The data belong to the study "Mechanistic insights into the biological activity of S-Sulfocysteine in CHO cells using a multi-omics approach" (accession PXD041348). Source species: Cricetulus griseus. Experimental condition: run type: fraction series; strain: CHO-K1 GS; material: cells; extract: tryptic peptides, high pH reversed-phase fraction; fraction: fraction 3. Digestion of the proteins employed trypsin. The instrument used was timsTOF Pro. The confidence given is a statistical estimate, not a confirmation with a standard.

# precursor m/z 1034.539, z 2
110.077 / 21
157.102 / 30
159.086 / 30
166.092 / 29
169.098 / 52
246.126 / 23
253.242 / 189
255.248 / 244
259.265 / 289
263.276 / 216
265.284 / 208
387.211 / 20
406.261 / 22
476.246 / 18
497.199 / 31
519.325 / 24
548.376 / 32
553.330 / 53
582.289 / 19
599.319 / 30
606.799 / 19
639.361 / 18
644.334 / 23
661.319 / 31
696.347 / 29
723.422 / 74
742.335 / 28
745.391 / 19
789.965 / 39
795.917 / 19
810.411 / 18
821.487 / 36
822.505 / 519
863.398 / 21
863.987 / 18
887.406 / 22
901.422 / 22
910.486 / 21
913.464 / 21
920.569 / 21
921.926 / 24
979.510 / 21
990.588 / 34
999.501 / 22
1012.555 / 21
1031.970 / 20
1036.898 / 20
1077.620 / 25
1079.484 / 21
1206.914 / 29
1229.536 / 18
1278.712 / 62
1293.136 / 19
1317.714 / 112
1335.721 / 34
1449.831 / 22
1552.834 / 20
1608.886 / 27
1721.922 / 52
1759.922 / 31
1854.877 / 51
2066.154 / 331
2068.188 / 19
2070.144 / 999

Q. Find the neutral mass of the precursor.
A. Mass (neutral) 2067.063 Da, computed as (m/z − 1.00728) × 2.

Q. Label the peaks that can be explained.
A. {"406.261": "b1", "553.330": "b2", "822.505": "b5", "990.588": "b7", "1077.620": "b8", "1229.536": "y12-NH3", "1278.712": "b10", "1317.714": "b11-H2O", "1335.721": "b11", "1721.922": "b14"}

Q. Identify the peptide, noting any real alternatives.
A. (+304.21)-TFVAVPASNSGLC(+57.02)IVND
Probability: 99%

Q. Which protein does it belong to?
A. Nuclear RNA export factor 1 (H671_3g9643, G3II27), residues 518 to 534 (not unique: other genes encoding it, 1).

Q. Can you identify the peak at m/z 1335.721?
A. It is b11 at m/z 1335.721: the first 11 residues (TFVAVPASNSG), charge 1+.

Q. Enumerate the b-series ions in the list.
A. b1, b2, b5, b7, b8, b10, b11 and b14.